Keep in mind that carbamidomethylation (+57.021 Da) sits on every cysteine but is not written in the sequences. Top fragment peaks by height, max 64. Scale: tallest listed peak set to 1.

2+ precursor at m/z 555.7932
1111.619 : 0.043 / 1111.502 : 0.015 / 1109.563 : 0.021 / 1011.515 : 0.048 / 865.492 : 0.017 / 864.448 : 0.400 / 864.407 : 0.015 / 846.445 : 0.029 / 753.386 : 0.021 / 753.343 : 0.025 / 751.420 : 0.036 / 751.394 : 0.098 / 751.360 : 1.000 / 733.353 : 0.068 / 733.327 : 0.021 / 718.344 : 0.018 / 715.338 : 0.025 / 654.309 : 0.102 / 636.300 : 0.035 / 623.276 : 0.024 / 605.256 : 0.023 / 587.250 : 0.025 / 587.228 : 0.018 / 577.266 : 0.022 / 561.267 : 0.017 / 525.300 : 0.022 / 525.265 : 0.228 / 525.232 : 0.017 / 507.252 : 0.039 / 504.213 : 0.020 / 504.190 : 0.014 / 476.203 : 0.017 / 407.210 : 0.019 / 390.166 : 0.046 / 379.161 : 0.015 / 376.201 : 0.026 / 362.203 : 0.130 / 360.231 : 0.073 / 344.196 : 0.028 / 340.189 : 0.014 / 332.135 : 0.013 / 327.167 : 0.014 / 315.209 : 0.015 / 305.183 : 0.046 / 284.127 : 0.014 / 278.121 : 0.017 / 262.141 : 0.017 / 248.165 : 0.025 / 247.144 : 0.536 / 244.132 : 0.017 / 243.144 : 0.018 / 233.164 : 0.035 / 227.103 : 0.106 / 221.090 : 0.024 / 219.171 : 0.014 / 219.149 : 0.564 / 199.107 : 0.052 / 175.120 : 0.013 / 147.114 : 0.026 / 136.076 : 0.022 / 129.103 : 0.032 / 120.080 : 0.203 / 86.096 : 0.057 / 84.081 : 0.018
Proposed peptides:
1) VFLPEYGGTK (99%)
Modifications: none | Chemical formula: C53H79N11O15 | Calculated mass: 1109.5757 Da | Share of listed intensity explained: 84% | Bonds covered: 9 of 9 | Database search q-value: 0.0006 | Neutral mass: 1109.572 Da | Residues the ladder does not order: none
Fragment annotation: 751.360 = y7; 219.149 = a2; 247.144 = b2; 864.448 = y8; 525.265 = y5; 120.080 = F immonium; 362.203 = y4; 227.103 = internal PE; 654.309 = y6; 360.231 = b3; 733.353 = y7-H2O; 86.096 = L/I immonium; 199.107 = internal PE-CO; 1011.515 = y9; 390.166 = internal PEY; 305.183 = y3; 507.252 = y5-H2O; 636.300 = y6-H2O; 129.103 = y1-H2O; 846.445 = y8-H2O; 344.196 = y4-H2O; 147.114 = y1; 248.165 = y2; 221.090 = internal YG; 605.256 = internal PEYGGT; 136.076 = Y immonium; 84.081 = K-NH3 immonium; 379.161 = internal YGGT; 340.189 = internal LPE

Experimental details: Taxon: Schistosoma haematobium. Sample details: run type: fraction series; strain: Egyptian strain; extract: OFFGEL fraction, trypsin digest; fraction: 10. The enzyme used for digestion was trypsin. The measurements were made on TripleTOF 5600.